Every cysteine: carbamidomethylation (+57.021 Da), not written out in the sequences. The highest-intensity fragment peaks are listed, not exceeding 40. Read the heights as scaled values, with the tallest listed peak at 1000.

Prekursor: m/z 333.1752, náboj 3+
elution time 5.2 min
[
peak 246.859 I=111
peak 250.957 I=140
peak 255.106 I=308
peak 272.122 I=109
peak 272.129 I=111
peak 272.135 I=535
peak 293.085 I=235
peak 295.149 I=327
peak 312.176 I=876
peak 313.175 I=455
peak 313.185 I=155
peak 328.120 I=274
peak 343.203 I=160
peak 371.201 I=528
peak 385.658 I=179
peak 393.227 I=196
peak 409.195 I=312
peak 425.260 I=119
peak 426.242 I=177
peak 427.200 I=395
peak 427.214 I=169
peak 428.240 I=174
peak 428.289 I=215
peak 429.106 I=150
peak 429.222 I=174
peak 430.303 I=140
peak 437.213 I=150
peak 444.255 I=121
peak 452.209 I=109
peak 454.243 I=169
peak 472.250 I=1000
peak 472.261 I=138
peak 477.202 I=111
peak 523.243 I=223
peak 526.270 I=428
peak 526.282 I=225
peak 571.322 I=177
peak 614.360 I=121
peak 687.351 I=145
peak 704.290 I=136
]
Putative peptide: DRVTVDHR, 0.99
Chemical formula: C40H68N16O14
Monoisotopic mass: 996.5101 Da
Mass error: -6.3 ppm
Intensity explained: 53%
Cleavages seen: 5 of 7
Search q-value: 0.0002
Protein match: TonB-dependent hemoglobin/transferrin/lactoferrin family receptor (CA606_08665, A0A290MXS5)
Protein's organism: Caulobacter vibrioides
Stretches of unproven order: D1-R2, H7-R8
Fragment matches:
| m/z | ion |
|---|---|
| 255.106 | b2-NH3 |
| 272.135 | b2 |
| 295.149 | y2-NH3 |
| 312.176 | y2 |
| 343.203 | a3 |
| 371.201 | b3 |
| 409.195 | y3-H2O |
| 427.200 | y3 |
| 444.255 | a4 |
| 454.243 | b4-H2O |
| 472.250 | b4 |
| 526.270 | y4 |
| 571.322 | b5 |

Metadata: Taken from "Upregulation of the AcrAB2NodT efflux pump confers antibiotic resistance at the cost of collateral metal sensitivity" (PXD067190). The sample material stems from Caulobacter vibrioides. The sample: material: whole cells (total protein fraction). Digestion protease: trypsin. Data were collected on timsTOF Pro.